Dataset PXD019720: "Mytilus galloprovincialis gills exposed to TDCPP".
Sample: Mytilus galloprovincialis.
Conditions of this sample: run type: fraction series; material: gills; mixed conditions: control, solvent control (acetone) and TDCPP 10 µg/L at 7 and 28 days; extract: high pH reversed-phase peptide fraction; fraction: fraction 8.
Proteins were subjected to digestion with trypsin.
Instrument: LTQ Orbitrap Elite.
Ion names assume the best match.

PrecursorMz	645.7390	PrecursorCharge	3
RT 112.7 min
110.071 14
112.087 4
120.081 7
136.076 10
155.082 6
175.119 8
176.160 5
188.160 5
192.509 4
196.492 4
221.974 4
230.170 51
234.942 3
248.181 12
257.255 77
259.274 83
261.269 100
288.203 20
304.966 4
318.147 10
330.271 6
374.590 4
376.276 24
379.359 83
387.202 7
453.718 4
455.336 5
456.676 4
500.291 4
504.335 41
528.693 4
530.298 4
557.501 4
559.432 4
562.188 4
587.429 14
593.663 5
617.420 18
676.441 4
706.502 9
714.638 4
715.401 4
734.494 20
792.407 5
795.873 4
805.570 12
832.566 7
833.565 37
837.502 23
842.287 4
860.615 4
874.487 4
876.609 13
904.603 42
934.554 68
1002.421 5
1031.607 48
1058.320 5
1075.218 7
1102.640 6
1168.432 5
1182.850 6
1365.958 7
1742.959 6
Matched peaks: Imm-F at 120.08 | Imm-Y at 136.08 | tag ion at 230.17 | internal PGY at 318.15 | y1 at 376.28 | y2 at 504.34 | a1 at 559.43 | b1 at 587.43 | y3 at 617.42 | a2 at 706.50 | b2 at 734.49 | a3 at 805.57 | b3 at 833.57 | y5 at 837.50 | a4 at 876.61 | b4 at 904.60 | y6 at 934.55 | y7 at 1031.61 | y8 at 1102.64
Interpretation: [TMT6plex]-K[TMT6plex]FVAPPGYIQK[TMT6plex]
Reliability: near certain, 99%
Other candidates: -
Mods: a TMT 6/10/11-plex tag on the N-terminus, a TMT 6/10/11-plex tag on K1 and a TMT 6/10/11-plex tag on K11
Calculated monoisotopic mass: 1934.1962 Da
Error: -0.5 ppm
Cleavages seen: 9 of 10
Source protein: Vacuolar protein sorting-associated protein 13A/C (MGAL_10B070249, A0A8B6GML2)
Residues: 922-932
Organism: Mytilus galloprovincialis
Observed mass: 1934.195 Da